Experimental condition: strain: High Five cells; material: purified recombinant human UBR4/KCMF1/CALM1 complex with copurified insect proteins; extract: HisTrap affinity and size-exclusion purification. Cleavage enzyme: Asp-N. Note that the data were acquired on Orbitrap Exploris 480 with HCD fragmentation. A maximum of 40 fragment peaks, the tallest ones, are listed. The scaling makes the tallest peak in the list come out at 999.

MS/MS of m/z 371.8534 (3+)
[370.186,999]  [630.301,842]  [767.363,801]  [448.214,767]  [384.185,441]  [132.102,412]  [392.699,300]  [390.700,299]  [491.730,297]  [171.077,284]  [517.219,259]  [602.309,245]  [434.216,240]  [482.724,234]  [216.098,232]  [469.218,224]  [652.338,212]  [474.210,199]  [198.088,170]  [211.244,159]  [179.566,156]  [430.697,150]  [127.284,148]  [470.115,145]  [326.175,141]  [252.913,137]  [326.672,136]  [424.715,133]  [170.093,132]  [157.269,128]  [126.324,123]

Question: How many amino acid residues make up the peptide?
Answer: Number of residues: 9.

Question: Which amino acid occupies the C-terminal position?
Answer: Leucine or isoleucine, i.e. L/I.

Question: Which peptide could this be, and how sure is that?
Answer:
* DMRNLHQSL, probability 0.99

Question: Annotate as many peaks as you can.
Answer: 132.102 y1 | 198.088 int QS-H2O | 216.098 int QS | 384.185 b6(2+) | 448.214 b7(2+) | 482.724 b8-H2O(2+) | 491.730 b8(2+) | 517.219 b4 | 602.309 a5 | 630.301 b5 | 767.363 b6

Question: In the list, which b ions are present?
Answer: b4, b5, b6, b7 and b8.

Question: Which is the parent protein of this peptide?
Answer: ubiquitinyl hydrolase 1 (LOC113498786, A0A7E5W283), residues 1891 to 1899.

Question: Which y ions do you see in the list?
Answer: y1.